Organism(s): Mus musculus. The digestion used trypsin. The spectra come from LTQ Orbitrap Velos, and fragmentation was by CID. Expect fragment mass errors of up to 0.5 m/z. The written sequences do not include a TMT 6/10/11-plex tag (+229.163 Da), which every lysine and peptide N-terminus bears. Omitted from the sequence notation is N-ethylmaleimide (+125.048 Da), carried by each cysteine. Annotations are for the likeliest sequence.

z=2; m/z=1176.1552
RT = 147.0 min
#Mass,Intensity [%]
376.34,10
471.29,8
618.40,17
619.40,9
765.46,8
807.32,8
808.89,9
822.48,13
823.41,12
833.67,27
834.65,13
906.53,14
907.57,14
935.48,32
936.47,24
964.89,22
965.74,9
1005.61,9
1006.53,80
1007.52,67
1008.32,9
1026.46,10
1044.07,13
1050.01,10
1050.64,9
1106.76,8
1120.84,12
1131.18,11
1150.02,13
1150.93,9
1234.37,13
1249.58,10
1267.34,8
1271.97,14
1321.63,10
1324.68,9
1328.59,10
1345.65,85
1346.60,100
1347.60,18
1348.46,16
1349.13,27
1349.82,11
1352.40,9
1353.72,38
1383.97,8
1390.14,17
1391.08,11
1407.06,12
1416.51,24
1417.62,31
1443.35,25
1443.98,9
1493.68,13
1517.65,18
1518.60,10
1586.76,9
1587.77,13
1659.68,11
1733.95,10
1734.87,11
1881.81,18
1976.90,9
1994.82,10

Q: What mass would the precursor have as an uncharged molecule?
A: The calculation (m/z − 1.00728) × 2 returns 2350.296 Da.

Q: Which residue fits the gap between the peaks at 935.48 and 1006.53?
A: The match is alanine (A): gap 71.05, residue mass 71.04.

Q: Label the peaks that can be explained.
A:
y1 +K 376.34
y5 807.32
y6 +V 906.53
y7 +V 1005.61
y10 +PGW 1345.65
y11 +A 1416.51
y13 +GL 1586.76
y14 +F 1733.95
b2 +QI 471.29
b3 +F 618.40
b4 +F 765.46
b5 +G 822.48
b6 +L 935.48
b7 +A 1006.53
b10 +PGW 1346.60
y16-NH3 1976.90
b10-H2O or y10-NH3 1328.59
b3 iso1 619.40
b6 iso1 936.47
b10 iso1 1347.60
y14 iso1 1734.87

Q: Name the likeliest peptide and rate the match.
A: QIFFGLAPGWVVNMADK (99%)